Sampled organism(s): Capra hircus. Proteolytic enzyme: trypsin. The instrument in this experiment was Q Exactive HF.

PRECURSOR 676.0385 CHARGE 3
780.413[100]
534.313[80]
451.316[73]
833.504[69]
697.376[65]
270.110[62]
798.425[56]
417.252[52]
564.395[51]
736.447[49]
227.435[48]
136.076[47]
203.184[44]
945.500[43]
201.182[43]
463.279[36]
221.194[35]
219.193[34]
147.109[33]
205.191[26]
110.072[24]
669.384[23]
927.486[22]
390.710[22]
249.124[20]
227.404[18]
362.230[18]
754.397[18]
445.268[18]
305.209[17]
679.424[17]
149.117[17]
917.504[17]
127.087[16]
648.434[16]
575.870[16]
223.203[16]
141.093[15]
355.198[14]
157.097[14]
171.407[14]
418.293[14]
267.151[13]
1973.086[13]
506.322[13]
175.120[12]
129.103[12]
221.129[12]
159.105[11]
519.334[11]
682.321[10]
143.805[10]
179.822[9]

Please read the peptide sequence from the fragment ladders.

The precursor's neutral mass is 2025.094 Da, given m/z 676.0385 and charge 3+.

y ladder, read from the C-terminal end, beginning with water plus a proton (19.018):
y1 451.316: +432.298 = K(+304.21)
y2 564.395: +113.079 = L/I
y3 679.424: +115.029 = possibly D
y4 736.447: +57.023 = G
y5 833.504: +97.057 = P
Remaining mass between the last y ion and MH+: 1192.60 = a gap, not read here

Starting from a proton (1.007), the b series reads from the N-terminus:
b1 362.230: +361.223 = G with the terminal +304.21
b2 463.279: +101.049 = T
b3 534.313: +71.034 = A
b4 697.376: +163.063 = Y
b5 798.425: +101.049 = T
b6 945.500: +147.075 = F

Across the two ladders, b 945.500 to the complement of y 833.504: 248.10 = a gap (could be F + T, in either order)

So far the sequence reads [iTRAQ8plex]-GTAYTF[gap 248.10]PG[gap 115.029]LK[iTRAQ8plex], with masses in place of the unread parts. I and L are not distinguished.

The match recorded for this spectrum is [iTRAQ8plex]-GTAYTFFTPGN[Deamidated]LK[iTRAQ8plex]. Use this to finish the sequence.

Gap 248.10 -> FT (248.116)
Gap 115.029 -> N[Deamidated] (115.027)
Calculated mass 2025.103 Da; observed 2025.094 Da.

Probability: 99%
Peak annotations: 780.413 (b5-H2O) | 534.313 (b3) | 451.316 (y1) | 833.504 (y5) | 697.376 (b4) | 798.425 (b5) | 417.252 (y5 2+) | 564.395 (y2) | 736.447 (y4) | 136.076 (imm Y) | 945.500 (b6) | 463.279 (b2) | 669.384 (a4) | 927.486 (b6-H2O) | 249.124 (int. TF) | 362.230 (b1) | 445.268 (b2-H2O) | 305.209 (intact tag) | 679.424 (y3) | 506.322 (a3) | 221.129 (int. TF-CO)